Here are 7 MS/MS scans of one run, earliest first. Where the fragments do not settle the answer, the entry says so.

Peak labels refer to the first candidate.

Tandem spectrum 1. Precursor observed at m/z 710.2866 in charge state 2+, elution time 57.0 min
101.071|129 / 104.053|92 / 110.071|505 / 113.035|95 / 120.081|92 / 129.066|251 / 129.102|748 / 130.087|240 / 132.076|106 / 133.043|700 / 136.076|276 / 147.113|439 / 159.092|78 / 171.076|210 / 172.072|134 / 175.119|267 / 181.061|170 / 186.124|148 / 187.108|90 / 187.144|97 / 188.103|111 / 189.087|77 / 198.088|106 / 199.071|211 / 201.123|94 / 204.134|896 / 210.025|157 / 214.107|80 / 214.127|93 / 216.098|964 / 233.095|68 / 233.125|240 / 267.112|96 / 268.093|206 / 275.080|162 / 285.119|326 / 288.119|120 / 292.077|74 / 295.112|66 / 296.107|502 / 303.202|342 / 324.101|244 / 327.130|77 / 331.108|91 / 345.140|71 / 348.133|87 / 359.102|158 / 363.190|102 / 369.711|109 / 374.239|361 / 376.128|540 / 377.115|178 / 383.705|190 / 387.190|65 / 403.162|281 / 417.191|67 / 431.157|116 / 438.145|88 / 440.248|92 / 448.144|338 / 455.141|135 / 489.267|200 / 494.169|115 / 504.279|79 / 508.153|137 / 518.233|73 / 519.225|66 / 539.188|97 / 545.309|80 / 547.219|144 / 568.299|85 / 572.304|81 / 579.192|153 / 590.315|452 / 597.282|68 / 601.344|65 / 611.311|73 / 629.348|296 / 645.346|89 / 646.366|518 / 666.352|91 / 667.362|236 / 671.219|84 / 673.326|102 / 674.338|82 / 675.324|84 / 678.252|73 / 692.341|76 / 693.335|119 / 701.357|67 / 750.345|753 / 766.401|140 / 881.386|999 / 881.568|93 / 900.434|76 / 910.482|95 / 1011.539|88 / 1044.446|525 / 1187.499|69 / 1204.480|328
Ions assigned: -
Hits: unidentified

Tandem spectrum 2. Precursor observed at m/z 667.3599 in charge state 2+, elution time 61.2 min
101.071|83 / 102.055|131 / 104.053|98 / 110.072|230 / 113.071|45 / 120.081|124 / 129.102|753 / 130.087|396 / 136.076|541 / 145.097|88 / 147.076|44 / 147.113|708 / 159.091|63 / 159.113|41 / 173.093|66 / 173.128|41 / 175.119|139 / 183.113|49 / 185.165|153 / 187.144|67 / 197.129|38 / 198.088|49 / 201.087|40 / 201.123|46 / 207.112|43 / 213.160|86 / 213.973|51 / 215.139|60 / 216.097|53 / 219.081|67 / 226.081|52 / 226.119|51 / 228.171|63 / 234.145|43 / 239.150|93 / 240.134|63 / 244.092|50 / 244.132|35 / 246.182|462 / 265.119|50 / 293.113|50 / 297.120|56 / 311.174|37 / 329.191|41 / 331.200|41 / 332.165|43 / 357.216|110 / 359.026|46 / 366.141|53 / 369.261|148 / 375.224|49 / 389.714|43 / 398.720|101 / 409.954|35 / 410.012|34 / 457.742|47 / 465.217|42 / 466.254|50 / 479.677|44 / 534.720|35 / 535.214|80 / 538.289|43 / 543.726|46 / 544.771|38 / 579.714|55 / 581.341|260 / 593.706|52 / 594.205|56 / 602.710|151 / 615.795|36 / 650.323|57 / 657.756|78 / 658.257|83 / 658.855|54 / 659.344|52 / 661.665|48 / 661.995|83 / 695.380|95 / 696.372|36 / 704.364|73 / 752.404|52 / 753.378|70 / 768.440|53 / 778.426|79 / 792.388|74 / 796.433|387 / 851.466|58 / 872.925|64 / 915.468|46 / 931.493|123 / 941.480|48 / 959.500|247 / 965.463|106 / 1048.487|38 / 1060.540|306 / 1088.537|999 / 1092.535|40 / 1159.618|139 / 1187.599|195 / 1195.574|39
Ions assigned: -
Hits: not identified

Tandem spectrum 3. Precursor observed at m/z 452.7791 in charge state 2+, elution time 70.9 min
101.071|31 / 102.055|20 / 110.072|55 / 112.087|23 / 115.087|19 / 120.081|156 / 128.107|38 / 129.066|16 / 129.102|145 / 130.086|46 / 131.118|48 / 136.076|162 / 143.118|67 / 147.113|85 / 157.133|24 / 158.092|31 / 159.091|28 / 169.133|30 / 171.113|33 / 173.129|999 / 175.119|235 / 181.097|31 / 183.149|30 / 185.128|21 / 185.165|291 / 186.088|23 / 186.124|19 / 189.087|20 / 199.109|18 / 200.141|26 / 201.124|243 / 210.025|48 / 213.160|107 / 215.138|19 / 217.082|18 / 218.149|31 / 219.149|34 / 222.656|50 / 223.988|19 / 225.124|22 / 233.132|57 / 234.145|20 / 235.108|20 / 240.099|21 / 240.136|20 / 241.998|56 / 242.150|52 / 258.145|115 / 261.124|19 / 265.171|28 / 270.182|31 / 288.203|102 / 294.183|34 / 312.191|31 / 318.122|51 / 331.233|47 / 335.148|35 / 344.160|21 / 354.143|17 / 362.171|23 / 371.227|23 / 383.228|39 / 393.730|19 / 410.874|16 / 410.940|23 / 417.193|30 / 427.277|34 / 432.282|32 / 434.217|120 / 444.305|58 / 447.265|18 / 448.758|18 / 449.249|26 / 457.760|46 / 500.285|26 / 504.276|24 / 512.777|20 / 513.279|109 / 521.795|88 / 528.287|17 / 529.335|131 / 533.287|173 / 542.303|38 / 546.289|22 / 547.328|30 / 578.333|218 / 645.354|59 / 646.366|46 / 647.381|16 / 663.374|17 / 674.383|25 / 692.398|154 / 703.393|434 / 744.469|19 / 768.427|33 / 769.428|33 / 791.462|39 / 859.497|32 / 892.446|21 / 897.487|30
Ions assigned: 129.102 y1-H2O+; 130.086 y1-NH3+; 136.076 Y immonium; 147.113 y1+; 185.165 a2+; 200.141 y2-H2O+; 201.124 y2-NH3+; 213.160 b2+; 218.149 y2+; 265.171 y5++; 294.183 int. PTL-H2O; 312.191 int. PTL; 331.233 y3+; 344.160 int. YPT-H2O; 362.171 int. YPT; 383.228 int. PTLA; 432.282 y4+; 529.335 y5+; 674.383 y6-H2O+; 692.398 y6+; 791.462 y7+
Hits:
1. IVYPTLAK, 99%

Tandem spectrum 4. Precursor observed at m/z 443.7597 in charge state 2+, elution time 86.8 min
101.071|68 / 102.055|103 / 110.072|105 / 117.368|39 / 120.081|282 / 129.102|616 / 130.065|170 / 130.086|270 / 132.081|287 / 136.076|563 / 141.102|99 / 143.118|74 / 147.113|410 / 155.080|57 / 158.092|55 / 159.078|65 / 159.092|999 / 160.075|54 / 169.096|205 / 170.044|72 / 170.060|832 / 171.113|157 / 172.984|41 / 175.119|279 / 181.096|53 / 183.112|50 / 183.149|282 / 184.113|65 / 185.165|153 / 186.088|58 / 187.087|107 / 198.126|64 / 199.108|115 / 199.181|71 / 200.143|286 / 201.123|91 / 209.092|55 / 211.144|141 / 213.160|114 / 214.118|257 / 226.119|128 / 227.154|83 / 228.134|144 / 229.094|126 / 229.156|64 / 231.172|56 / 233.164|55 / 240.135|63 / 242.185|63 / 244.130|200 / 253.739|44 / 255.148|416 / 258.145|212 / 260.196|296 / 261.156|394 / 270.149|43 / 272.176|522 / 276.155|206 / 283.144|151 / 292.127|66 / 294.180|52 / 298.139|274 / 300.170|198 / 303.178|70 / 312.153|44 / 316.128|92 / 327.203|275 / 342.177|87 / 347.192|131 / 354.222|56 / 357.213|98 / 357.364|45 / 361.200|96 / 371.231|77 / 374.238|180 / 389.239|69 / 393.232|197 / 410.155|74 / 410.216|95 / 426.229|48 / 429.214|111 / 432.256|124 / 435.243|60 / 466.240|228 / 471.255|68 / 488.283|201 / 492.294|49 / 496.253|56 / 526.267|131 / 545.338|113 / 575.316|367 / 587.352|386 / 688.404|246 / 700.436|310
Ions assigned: 129.102 y1-H2O+; 130.086 y1-NH3+; 147.113 y1+; 159.092 W immonium; 244.130 y2-NH3+; 261.156 y2+; 272.176 a2+; 294.180 y5++; 300.170 b2+; 327.203 int. LVN; 342.177 int. NLN; 357.213 y3-NH3+; 374.238 y3+; 435.243 prec-NH3++; 471.255 y4-NH3+; 488.283 y4+; 496.253 b4-NH3+; 587.352 y5+; 700.436 y6+
Hits:
1. WLVNLNK, 98%

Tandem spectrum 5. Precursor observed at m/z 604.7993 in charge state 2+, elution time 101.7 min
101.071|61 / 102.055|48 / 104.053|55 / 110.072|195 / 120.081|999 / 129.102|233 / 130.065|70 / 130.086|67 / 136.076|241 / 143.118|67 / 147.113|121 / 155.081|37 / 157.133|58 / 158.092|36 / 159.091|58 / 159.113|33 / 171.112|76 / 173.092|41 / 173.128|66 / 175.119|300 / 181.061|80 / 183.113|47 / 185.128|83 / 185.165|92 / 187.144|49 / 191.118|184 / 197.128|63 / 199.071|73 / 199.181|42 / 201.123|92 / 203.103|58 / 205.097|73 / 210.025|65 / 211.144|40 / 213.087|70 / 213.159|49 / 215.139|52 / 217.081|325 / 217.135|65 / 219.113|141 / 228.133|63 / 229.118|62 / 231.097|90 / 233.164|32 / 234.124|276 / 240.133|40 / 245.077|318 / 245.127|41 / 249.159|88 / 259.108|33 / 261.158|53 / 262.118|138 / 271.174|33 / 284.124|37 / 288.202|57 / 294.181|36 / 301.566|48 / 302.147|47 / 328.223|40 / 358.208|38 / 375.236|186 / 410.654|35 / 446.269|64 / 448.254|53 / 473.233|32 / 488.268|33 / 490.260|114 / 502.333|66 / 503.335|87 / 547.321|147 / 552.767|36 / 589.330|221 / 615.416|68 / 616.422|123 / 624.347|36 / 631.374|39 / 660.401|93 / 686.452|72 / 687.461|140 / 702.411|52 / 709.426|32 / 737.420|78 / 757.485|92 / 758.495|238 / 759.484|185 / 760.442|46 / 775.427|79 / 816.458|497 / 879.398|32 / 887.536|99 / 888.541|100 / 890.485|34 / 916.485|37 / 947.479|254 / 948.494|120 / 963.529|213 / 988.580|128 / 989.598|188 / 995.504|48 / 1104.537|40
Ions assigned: 120.081 F immonium; 158.092 y1-NH3+; 175.119 y1+; 234.124 a2+; 262.118 b2+; 271.174 y2-NH3+; 288.202 y2+; 446.269 y4+; 547.321 y5+; 660.401 y6+; 775.427 y7+; 947.479 y9+
Hits:
1. NFGDDITSALR, 95%
Likely also present: FATEAAITILR, 2+, precursor 603.35. Ions: 219.113 b2+; 502.333 y4+; 615.416 y5+; 686.452 y6+; 757.485 y7+

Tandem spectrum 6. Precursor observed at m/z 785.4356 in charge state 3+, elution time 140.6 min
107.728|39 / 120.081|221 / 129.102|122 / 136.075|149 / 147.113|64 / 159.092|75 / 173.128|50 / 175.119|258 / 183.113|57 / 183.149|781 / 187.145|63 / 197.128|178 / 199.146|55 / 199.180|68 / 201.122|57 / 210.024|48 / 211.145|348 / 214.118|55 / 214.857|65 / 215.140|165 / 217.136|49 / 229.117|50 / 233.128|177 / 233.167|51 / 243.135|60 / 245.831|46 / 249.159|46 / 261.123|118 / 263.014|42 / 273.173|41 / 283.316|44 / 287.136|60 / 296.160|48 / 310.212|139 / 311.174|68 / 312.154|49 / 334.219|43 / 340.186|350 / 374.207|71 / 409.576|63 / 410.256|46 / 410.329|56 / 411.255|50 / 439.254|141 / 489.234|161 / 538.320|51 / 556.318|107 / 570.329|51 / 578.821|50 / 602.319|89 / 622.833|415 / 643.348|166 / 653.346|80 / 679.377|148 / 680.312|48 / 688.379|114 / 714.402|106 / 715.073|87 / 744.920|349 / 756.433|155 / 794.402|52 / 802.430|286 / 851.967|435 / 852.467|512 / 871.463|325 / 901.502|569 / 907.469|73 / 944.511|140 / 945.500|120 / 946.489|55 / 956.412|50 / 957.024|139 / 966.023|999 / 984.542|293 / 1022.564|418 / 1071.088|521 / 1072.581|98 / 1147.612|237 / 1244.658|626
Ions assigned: 136.075 Y immonium; 175.119 y1+; 214.118 b3+; 287.136 y2-NH3+; 310.212 int. VPI; 311.174 b4+; 340.186 int. PIE; 439.254 int. VPIE; 538.320 int. PIEVV; 653.346 int. PIEVVD; 679.377 y11-H2O++; 688.379 y11++; 744.920 y12++; 802.430 y13++; 851.967 y14++; 852.467 y14++ M+1; 871.463 y7-NH3+; 901.502 y15++; 957.024 y16-H2O++; 966.023 y16++; 1022.564 y17++; 1071.088 y18++
Hits:
1. GGVPIEVVDLAYRPVMLQLER, 90%

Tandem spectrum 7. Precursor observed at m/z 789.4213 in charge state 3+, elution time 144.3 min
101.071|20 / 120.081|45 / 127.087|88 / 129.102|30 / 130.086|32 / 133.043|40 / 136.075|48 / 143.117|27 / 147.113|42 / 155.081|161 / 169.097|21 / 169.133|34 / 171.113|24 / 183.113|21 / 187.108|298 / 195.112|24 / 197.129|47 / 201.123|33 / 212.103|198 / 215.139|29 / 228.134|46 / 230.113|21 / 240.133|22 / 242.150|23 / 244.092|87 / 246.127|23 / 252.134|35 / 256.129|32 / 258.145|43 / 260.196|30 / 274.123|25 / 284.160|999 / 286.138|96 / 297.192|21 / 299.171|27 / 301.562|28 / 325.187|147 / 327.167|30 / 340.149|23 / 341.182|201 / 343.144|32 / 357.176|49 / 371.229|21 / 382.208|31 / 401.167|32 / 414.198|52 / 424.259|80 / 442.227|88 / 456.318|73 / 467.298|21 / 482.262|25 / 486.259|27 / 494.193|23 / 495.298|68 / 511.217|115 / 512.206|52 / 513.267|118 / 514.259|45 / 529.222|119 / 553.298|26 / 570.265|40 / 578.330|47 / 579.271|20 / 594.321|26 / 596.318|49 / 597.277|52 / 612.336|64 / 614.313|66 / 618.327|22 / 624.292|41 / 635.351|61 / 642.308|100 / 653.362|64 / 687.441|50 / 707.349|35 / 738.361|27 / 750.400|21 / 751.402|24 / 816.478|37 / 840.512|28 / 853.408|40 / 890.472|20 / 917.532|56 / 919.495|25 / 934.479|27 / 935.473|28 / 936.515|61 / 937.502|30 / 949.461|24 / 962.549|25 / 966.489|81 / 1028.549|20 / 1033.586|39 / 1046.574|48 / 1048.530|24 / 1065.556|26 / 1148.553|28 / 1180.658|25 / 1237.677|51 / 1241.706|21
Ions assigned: 129.102 y1-H2O+; 130.086 y1-NH3+; 133.043 C(cam) immonium; 147.113 y1+; 228.134 b2+; 260.196 y2+; 297.192 a3+; 325.187 b3+; 570.265 b5+; 687.441 y7+; 738.361 b7+; 816.478 y8+; 890.472 y17-NH3++; 917.532 y9+; 934.479 b9+; 1028.549 y10-H2O+; 1046.574 y10+
Hits:
1. LNPNMPAPVIC(cam)IETEGGSILIK, 90%
Likely also present: DGIQDLPNIVATGPPA, 2+, precursor 789.41. Ions: 187.108 y2+; 284.160 y3+; 286.138 b3+; 341.182 y4+; 414.198 b4+; 442.227 y5+; 513.267 y6+; 529.222 b5+; 612.336 y7+; 642.308 b6+; 853.408 b8+; 936.515 y10+; 966.489 b9+; 1065.556 b10+

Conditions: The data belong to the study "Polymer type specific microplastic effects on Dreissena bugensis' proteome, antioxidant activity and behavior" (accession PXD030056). Sample: Dreissena rostriformis bugensis. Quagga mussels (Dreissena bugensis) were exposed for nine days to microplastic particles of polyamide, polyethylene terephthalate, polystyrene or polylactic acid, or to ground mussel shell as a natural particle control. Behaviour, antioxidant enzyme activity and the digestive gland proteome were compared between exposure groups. Recorded for this sample: material: digestive gland. Enzyme used for proteolysis: trypsin. Data acquired on Q Exactive HF-X.